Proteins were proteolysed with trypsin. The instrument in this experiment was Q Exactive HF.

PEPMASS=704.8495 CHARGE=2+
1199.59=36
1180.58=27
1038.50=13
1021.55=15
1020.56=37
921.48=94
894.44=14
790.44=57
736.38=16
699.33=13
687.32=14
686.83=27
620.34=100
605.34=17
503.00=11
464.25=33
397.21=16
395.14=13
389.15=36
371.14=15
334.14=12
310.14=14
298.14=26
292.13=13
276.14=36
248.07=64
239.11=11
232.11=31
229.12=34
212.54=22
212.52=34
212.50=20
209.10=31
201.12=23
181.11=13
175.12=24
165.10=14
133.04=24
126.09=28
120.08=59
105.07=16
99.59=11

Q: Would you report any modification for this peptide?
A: Yes, carbamidomethylation on C3 and acetylation on K6.

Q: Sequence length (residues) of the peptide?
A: 12 residues in total.

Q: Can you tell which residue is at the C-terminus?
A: It is arginine (R).

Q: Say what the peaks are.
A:
- Imm-K(ac)-NH3, 126.09
- Imm-C(cam), 133.04
- y1, 175.12
- a2, 201.12
- b2, 229.12
- b3-H2O, 371.14
- b3, 389.15
- y4, 464.25
- y6, 620.34
- y7, 790.44
- y8, 921.48
- y9, 1020.56
- y10, 1180.58

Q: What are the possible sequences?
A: VEC(+57.02)VMK(+42.01)GVTSTR
P(correct): 99%
Not ruled out: nothing close

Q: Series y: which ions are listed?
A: y1, y4, y6, y7, y8, y9 and y10.

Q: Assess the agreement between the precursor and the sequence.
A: The calculated m/z equals 704.8498; accordingly, the error equals -0.4 ppm.

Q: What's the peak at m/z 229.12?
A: It is b2 at m/z 229.12: the first 2 residues (VE), charge 1+.

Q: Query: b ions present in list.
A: b2 and b3.